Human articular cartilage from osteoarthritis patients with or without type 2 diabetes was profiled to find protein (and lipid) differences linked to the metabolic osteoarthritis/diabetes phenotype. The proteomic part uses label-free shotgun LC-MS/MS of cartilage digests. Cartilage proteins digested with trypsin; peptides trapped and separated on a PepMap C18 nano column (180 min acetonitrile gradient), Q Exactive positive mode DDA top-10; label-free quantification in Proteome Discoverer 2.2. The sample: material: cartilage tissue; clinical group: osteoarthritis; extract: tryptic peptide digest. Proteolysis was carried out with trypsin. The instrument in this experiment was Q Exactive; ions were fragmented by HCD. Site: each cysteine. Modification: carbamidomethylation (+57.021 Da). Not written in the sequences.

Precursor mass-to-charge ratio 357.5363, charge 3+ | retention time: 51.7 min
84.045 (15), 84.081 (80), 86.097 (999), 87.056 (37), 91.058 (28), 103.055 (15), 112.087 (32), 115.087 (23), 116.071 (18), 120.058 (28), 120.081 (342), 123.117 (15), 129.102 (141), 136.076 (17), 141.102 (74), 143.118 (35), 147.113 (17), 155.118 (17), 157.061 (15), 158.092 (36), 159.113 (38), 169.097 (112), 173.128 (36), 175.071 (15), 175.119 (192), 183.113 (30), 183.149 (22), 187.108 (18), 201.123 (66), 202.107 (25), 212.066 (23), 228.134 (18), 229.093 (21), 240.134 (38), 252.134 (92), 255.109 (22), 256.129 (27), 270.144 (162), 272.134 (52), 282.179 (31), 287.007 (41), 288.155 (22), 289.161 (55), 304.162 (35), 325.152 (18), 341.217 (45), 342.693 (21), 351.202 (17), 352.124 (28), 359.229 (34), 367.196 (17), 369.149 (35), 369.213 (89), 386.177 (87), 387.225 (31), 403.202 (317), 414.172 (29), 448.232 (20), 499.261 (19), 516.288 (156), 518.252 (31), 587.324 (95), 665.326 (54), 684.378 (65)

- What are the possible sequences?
  1. ISSVPAINNR (prob. 0.99)

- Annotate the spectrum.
  86.097	imm(L/I)
87.056	imm(N)
112.087	imm(R-NH3)
141.102	PA-CO internal
157.061	SS-H2O internal
158.092	y1-NH3
159.113	SV-CO internal
169.097	PA internal
173.128	a2
175.071	SS internal
175.119	y1
183.113	b2-H2O
187.108	SV internal
201.123	b2
202.107	y3++
228.134	IN internal
229.093	NN internal
270.144	b3-H2O
272.134	y2-NH3
282.179	PAI internal
288.155	b3
289.161	y2
342.693	y6++
359.229	a4
369.213	b4-H2O
386.177	y3-NH3
387.225	b4
403.202	y3
499.261	y4-NH3
516.288	y4
587.324	y5
684.378	y6

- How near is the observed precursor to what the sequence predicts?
  By calculation the m/z is 357.5366, which means an error of -0.9 ppm.

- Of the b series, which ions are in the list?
  b2, b3 and b4.

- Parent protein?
  Prolargin (PRELP, P51888), residues 303 to 312.